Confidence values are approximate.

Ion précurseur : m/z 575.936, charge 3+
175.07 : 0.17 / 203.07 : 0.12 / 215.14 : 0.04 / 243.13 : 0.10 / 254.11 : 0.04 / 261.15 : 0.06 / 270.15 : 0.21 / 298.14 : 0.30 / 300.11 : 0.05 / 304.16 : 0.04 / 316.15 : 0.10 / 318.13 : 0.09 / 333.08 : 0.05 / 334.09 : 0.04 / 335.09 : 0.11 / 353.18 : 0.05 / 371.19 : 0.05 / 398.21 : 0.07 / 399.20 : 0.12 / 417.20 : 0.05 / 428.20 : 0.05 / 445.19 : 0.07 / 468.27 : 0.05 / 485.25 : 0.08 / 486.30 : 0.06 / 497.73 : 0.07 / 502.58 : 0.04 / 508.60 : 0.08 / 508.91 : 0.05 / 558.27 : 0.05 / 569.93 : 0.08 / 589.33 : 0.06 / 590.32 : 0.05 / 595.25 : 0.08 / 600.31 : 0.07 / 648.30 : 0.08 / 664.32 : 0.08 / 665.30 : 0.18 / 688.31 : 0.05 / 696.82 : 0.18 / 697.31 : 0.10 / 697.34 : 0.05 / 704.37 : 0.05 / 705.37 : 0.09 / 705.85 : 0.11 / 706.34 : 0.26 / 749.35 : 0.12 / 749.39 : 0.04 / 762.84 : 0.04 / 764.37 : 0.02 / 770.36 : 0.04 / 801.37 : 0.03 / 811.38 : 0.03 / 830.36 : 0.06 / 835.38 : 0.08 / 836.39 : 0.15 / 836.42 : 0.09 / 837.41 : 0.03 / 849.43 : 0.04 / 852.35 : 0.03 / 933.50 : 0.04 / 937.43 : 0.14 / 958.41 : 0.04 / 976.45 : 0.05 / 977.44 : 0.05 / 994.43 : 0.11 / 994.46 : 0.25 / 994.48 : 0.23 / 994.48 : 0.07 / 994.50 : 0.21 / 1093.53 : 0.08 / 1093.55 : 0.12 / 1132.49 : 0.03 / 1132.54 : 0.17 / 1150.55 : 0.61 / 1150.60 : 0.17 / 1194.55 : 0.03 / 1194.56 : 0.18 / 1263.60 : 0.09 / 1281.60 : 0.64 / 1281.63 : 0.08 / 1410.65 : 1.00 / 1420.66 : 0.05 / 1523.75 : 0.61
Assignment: DSIESTVGTSTYSHNK
Probability correct: 99%
Runners-up: none in contention
Modifications: none
Formula: C71H112N20O30
Calculated monoisotopic mass: 1724.7853 Da
Taxon: Fasciola hepatica
Fragment matches:
1410.65	y(13)
1281.60	y(12)
1523.75	y(14)
298.14	b(3)-H2O
994.46	y(9)
1194.56	y(11)
696.82	y(13)-H2O^2
175.07	a(2)
836.39	y(7)
937.43	y(8)
749.35	y(6)
203.07	b(2)
316.15	b(3)
243.13	int. IE
697.31	y(13)-NH3^2
318.13	int. EST
1263.60	y(12)-H2O
485.25	y(4)
1093.53	y(10)
569.93	p-H2O^3
497.73	y(9)^2
398.21	y(3)
445.19	b(4)
261.15	y(2)
977.44	b(10)
976.45	y(9)-H2O
215.14	int. IE-CO

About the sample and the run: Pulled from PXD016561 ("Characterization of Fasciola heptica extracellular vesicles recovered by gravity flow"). The specimen is from Fasciola hepatica. Sample conditions: material: extracellular vesicles from excretory-secretory products; time: adult stage, 5 h culture; extract: gravity flow dialysis isolation. Enzyme used for proteolysis: trypsin.